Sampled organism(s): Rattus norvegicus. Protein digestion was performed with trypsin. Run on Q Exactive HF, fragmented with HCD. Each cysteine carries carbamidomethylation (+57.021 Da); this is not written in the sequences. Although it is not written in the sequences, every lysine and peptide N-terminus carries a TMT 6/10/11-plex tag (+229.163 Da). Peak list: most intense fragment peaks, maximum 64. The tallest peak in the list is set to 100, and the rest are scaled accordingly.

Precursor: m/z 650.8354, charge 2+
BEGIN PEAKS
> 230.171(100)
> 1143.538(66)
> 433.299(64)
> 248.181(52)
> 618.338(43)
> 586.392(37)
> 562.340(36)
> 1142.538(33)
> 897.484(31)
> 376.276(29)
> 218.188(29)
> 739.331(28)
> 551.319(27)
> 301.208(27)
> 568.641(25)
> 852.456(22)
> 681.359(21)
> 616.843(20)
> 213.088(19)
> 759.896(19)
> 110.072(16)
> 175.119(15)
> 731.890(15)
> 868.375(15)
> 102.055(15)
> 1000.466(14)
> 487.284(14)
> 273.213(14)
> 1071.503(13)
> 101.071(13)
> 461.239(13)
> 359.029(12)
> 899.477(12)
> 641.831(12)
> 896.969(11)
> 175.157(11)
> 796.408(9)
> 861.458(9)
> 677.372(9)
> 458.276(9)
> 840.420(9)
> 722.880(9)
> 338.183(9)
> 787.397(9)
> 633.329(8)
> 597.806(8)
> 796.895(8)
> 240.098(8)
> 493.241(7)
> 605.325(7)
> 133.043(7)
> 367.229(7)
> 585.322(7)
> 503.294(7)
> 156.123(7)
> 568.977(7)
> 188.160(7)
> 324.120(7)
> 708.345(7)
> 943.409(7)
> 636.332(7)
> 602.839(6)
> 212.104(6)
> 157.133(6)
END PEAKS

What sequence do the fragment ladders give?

The precursor at m/z 650.8354 with charge 2+ has a neutral mass of 1299.656 Da.

Beginning at water plus a proton (19.018), read the y ions from the C-terminus:
y1 376.276: +357.258 = K(+229.16)
y2 433.299: +57.023 = G
y3 562.340: +129.041 = E
y4 677.372: +115.032 = D
y6 1000.466: +323.094 = possibly C(+57.02) + Y
Mass difference, last y ion to MH+: 300.20 = A with the terminal +229.16

From the N-terminus, the b series, with one proton (1.007) as its origin:
b1 301.208: +300.201 = A with the terminal +229.16
b2 461.239: +160.031 = C(+57.02)
b4 739.331: +278.092 = possibly D + Y, or F + M, or M + M(+15.99)
b5 868.375: +129.044 = E
From the last b ion to the whole peptide (MH+, less water): 414.28 = possibly G + K(+229.16)

Joining the ladders at b 461.239 and y 677.372: 163.06 = Y

The assignment is ACYDEGK, and calculation gives its mass as 1299.653 Da.

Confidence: firm, 99%
Assignments:
m/z 376.28: y1 +K
m/z 433.30: y2 +G
m/z 562.34: y3 +E
m/z 677.37: y4 +D
m/z 1000.47: y6 +CY
m/z 301.21: b1 +A
m/z 461.24: b2 +C
m/z 739.33: b4 +YD
m/z 868.38: b5 +E
m/z 273.21: a1
m/z 641.83: precursor-H2O²⁺
m/z 102.06: immonium E
m/z 133.04: immonium C(cam)
m/z 230.17: whole tag